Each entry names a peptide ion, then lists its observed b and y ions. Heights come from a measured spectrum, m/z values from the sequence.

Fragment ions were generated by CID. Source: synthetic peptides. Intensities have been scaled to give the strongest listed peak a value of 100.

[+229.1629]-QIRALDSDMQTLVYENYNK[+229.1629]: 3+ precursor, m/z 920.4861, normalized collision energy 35
314.211 | 1% b3(2+)
358.229 | 1% b1
376.276 | 13% y1
463.785 | 28% b6(2+)
471.313 | 3% b2
490.319 | 21% y2
507.301 | 1% b7(2+)
530.269 | 3% y6(2+)
564.814 | 54% b8(2+)
579.803 | 6% y7(2+)
627.414 | 3% b3
630.334 | 6% b9(2+)
636.345 | 3% y8(2+)
653.382 | 24% y3
686.869 | 6% y9(2+)
694.364 | 21% b10(2+)
698.451 | 4% b4
744.888 | 64% b11(2+)
750.898 | 7% y10(2+)
767.425 | 37% y4
801.430 | 100% b12(2+)
811.535 | 6% b5
816.419 | 13% y11(2+)
850.964 | 85% b13(2+)
873.932 | 4% y12(2+)
896.468 | 39% y5
926.562 | 7% b6
932.495 | 16% b14(2+)
997.017 | 45% b15(2+)
1013.594 | 6% b7
1031.504 | 3% y15(2+)
1054.038 | 30% b16(2+)
1059.531 | 70% y6
1128.621 | 6% b8
1135.570 | 19% b17(2+)
1145.073 | 3% y17(2+)
1158.599 | 25% y7
1192.591 | 13% b18(2+)
1201.615 | 4% y18(2+)
1259.661 | 6% b9
1271.683 | 6% y8
1372.731 | 3% y9
1387.720 | 4% b10
1488.768 | 3% b11
1601.852 | 1% b12
1631.830 | 4% y11
1700.920 | 4% b13
1833.889 | 3% y13

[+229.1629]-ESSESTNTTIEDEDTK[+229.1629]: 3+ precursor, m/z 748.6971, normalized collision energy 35
359.213 | 5% b1
376.276 | 68% y1
418.714 | 5% y5(2+)
446.245 | 5% b2
477.323 | 54% y2
483.235 | 10% y6(2+)
533.277 | 27% b3
539.777 | 12% y7(2+)
590.301 | 10% y8(2+)
592.350 | 66% y3
640.825 | 34% y9(2+)
662.319 | 34% b4
836.420 | 44% y5
850.399 | 12% b6
964.442 | 20% b7
965.462 | 100% y6
1065.490 | 27% b8
1078.547 | 17% y7
1166.537 | 17% b9
1179.594 | 2% y8
1279.621 | 29% b10
1280.642 | 20% y9
1408.664 | 2% b11

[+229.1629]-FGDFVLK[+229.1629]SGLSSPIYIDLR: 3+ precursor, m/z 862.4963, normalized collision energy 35
288.203 | 16% y2
377.239 | 4% b1
434.260 | 2% b2
445.261 | 2% y7(2+)
516.314 | 1% y4
549.287 | 19% b3
617.346 | 6% y11(2+)
633.387 | 11% b7(2+)
660.862 | 2% y12(2+)
676.903 | 7% b8(2+)
679.377 | 2% y5
696.355 | 4% b4
705.413 | 8% b9(2+)
761.955 | 11% b10(2+)
792.461 | 2% y6
795.424 | 4% b5
805.471 | 13% b11(2+)
839.490 | 14% y13(2+)
848.987 | 7% b12(2+)
889.514 | 8% y7
896.033 | 4% y14(2+)
897.514 | 3% b13(2+)
908.508 | 3% b6
945.567 | 2% y15(2+)
954.056 | 7% b14(2+)
976.546 | 4% y8
1019.101 | 14% y16(2+)
1035.587 | 10% b15(2+)
1063.578 | 7% y9
1076.614 | 2% y17(2+)
1092.130 | 8% b16(2+)
1105.125 | 7% y18(2+)
1149.643 | 100% b17(2+)
1176.662 | 2% y10
1206.185 | 10% b18(2+)
1233.684 | 4% y11
1265.766 | 2% b7
1320.716 | 3% y12
1522.903 | 1% b10
1696.967 | 1% b12

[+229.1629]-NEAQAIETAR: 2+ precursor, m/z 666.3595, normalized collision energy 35
246.156 | 4% y2
295.169 | 2% y5(2+)
330.687 | 12% y6(2+)
344.213 | 47% b1
347.204 | 62% y3
430.235 | 5% y8(2+)
473.256 | 89% b2
476.246 | 17% y4
494.757 | 4% y9(2+)
544.293 | 49% b3
589.330 | 21% y5
660.367 | 30% y6
672.351 | 30% b4
743.389 | 99% b5
788.426 | 28% y7
856.473 | 78% b6
859.463 | 99% y8
985.515 | 100% b7
988.506 | 37% y9
1086.563 | 27% b8
1157.600 | 23% b9

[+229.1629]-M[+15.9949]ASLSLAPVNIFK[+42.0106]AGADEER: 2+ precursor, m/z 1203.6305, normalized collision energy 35
377.206 | 6% b1
433.204 | 20% y3
535.275 | 12% b3
619.268 | 8% y5
735.391 | 19% b5
747.327 | 29% y7
830.471 | 20% b13(2+)
848.475 | 24% b6
917.432 | 15% y8
919.512 | 100% b7
1064.501 | 21% y9
1229.676 | 9% b10
1291.628 | 9% y11
1487.749 | 100% y13
1489.829 | 23% b12
1558.786 | 35% y14
1671.870 | 9% y15
1758.902 | 13% y16
1859.030 | 9% b16
1871.986 | 5% y17
1974.057 | 7% b17

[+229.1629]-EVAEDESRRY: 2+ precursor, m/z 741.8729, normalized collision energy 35
338.182 | 3% y2
359.213 | 8% b1
458.281 | 3% b2
494.283 | 1% y3
529.318 | 12% b3
562.770 | 4% y9(2+)
573.285 | 5% b8(2+)
581.315 | 6% y4
651.336 | 100% b9(2+)
658.361 | 12% b4
710.358 | 44% y5
773.388 | 41% b5
825.385 | 6% y6
902.430 | 10% b6
989.462 | 2% b7
1025.465 | 1% y8
1124.533 | 3% y9
1145.564 | 4% b8

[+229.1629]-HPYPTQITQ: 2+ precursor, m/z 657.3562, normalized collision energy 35
248.124 | 22% y2
361.208 | 5% y3
367.229 | 27% b1
413.226 | 3% b5(2+)
464.282 | 1% b2
477.256 | 59% b6(2+)
489.267 | 5% y4
533.798 | 100% b7(2+)
584.322 | 100% b8(2+)
590.314 | 3% y5
627.345 | 88% b3
687.367 | 41% y6
724.398 | 1% b4
825.446 | 14% b5
850.430 | 3% y7
947.483 | 29% y8
953.504 | 19% b6
1066.588 | 50% b7
1167.636 | 12% b8

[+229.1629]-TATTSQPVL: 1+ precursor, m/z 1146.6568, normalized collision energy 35
331.218 | 2% b1
402.255 | 8% b2
503.303 | 14% b3
543.314 | 2% y5
604.350 | 17% b4
691.382 | 30% b5
819.441 | 100% b6
916.494 | 5% b7
1015.562 | 16% b8

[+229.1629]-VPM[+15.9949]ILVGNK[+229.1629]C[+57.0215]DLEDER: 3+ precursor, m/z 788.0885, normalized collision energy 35
304.162 | 33% y2
329.239 | 19% b1
661.315 | 24% y5
732.851 | 5% y10(2+)
851.475 | 29% b11(2+)
972.539 | 10% b13(2+)
1017.513 | 43% y15(2+)
1030.052 | 100% b14(2+)
1094.573 | 10% b15(2+)

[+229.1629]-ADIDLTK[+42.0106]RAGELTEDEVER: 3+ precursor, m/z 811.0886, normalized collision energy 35
301.207 | 6% b1
304.162 | 2% y2
403.230 | 7% y3
416.234 | 16% b2
514.795 | 6% b7(2+)
529.318 | 7% b3
532.273 | 28% y4
560.262 | 2% y9(2+)
592.845 | 15% b8(2+)
628.364 | 6% b9(2+)
644.345 | 52% b4
647.299 | 9% y5
656.875 | 4% b10(2+)
702.342 | 3% y12(2+)
721.396 | 24% b11(2+)
757.429 | 10% b5
776.342 | 9% y6
777.938 | 9% b12(2+)
787.394 | 6% y13(2+)
828.462 | 9% b13(2+)
837.918 | 1% y14(2+)
858.477 | 5% b6
877.390 | 7% y7
892.983 | 17% b14(2+)
894.460 | 100% y15(2+)
950.497 | 69% b15(2+)
951.974 | 22% y16(2+)
990.474 | 11% y8
1008.516 | 29% y17(2+)
1015.018 | 13% b16(2+)
1028.583 | 12% b7
1064.552 | 10% b17(2+)
1066.029 | 6% y18(2+)
1119.516 | 5% y9
1129.073 | 34% b18(2+)
1176.538 | 3% y10
1184.684 | 2% b8
1247.575 | 4% y11
1403.676 | 1% y12

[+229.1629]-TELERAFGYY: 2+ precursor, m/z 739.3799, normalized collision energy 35
331.218 | 11% b1
345.145 | 8% y2
402.166 | 2% y3
429.748 | 36% b5(2+)
460.260 | 47% b2
465.266 | 11% b6(2+)
538.801 | 23% b7(2+)
549.234 | 13% y4
567.311 | 46% b8(2+)
573.345 | 27% b3
574.275 | 6% y9(2+)
648.843 | 100% b9(2+)
702.387 | 54% b4
776.373 | 49% y6
858.488 | 10% b5
905.415 | 17% y7
929.525 | 5% b6
1018.499 | 56% y8
1076.594 | 6% b7
1133.615 | 9% b8
1147.542 | 25% y9
1296.679 | 5% b9